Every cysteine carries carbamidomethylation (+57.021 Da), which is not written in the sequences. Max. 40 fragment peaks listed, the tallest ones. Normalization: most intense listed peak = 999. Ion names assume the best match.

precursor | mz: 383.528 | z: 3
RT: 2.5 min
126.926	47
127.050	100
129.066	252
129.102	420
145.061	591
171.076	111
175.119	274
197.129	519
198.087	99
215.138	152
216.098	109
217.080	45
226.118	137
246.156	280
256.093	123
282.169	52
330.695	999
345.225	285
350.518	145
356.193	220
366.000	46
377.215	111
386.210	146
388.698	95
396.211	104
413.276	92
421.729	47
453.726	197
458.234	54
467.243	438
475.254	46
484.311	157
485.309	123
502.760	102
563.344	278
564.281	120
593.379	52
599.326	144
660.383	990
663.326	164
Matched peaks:
175.119,y1 +R
282.169,y4²⁺ +PYK
660.383,y5 +P
330.695,y5²⁺
467.243,y8²⁺ +GSE
502.760,y9²⁺ +A
145.061,b2 +SG
216.098,b3 +A
386.210,y6-H2O²⁺
458.234,y8-H2O²⁺
127.050,b2-H2O
198.087,b3-H2O
129.066,int. GA
217.080,int. SE
Candidate peptides:
  SGAGSEPPYKR 0.99
Mods: none; Monoisotopic mass: 1147.5622 Da; Share of listed intensity explained: 50%; Bond coverage: 5 of 10; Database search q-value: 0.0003; Measured neutral mass: 1147.562 Da

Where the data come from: Proteins were proteolysed with trypsin. Spectra were acquired by HCD fragmentation.